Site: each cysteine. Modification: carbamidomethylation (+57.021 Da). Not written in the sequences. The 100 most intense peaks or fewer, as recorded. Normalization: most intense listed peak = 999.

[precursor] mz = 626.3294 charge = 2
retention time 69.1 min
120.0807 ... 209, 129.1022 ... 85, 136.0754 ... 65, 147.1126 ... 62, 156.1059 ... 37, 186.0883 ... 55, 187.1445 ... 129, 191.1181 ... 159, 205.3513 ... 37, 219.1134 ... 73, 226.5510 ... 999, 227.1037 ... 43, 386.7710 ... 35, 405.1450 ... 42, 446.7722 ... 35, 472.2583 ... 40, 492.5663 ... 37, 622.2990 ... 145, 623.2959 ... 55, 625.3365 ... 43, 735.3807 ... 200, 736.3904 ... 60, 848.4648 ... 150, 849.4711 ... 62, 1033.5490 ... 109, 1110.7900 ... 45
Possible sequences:
- AFGQLISCLSR - good
Chemical formula: C54H90N16O16S
Monoisotopic mass: 1250.6441 Da
Intensity explained: 39%
Bond coverage: 4 of 10
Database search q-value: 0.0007
Protein match: ARM repeat-containing protein (FOMPIDRAFT_148769, S8FBW6)
Location: 697-707
Marked peaks:
- 120.0807: F immonium
- 191.1181: a2
- 219.1134: b2
- 622.2990: y5
- 735.3807: y6
- 736.3904: y6 isotope
- 848.4648: y7
- 849.4711: y7 isotope
- 1033.5490: y9

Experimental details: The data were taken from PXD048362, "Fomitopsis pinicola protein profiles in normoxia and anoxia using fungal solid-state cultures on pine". Origin (species): Fomitopsis pinicola. Digestion of the proteins employed trypsin. MS used: Orbitrap Exploris 480.